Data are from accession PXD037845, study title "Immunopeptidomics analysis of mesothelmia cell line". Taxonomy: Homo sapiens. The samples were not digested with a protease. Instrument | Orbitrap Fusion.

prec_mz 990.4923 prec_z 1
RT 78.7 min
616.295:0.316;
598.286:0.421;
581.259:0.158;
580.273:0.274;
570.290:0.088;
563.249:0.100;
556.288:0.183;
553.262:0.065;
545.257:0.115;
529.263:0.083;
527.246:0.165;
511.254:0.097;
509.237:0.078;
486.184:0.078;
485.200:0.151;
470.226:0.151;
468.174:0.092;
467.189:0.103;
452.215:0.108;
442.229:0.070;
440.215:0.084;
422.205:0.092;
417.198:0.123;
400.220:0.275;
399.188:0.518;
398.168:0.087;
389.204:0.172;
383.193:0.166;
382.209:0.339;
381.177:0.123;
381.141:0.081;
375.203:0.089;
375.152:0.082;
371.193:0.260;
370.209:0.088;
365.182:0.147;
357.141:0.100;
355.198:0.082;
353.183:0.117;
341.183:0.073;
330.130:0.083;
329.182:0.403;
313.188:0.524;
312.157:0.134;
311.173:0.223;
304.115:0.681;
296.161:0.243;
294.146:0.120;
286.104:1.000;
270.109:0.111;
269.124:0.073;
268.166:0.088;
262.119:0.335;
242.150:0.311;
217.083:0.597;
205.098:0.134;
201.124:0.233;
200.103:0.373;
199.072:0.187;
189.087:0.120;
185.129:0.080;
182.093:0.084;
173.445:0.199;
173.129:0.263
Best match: SESIQALGW (prob. 99%)
Modified residues: none
Cleavages seen: 7 of 8
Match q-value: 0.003
Source protein: Adenylyl cyclase-associated protein 1 (CAP1, Q01518)
Location: 135-143
Residues the ladder does not order: S1-E2
Peak assignments:
| m/z | ion |
|---|---|
| 189.087 | a2 |
| 205.098 | y1 |
| 217.083 | b2 |
| 242.150 | internal ALG |
| 262.119 | y2 |
| 304.115 | b3 |
| 311.173 | internal SIQ-H2O |
| 313.188 | internal IQA |
| 329.182 | internal SIQ |
| 370.209 | internal QALG |
| 375.203 | y3 |
| 389.204 | a4 |
| 399.188 | b4-H2O |
| 400.220 | internal SIQA |
| 417.198 | b4 |
| 527.246 | b5-H2O |
| 545.257 | b5 |
| 598.286 | b6-H2O |
| 616.295 | b6 |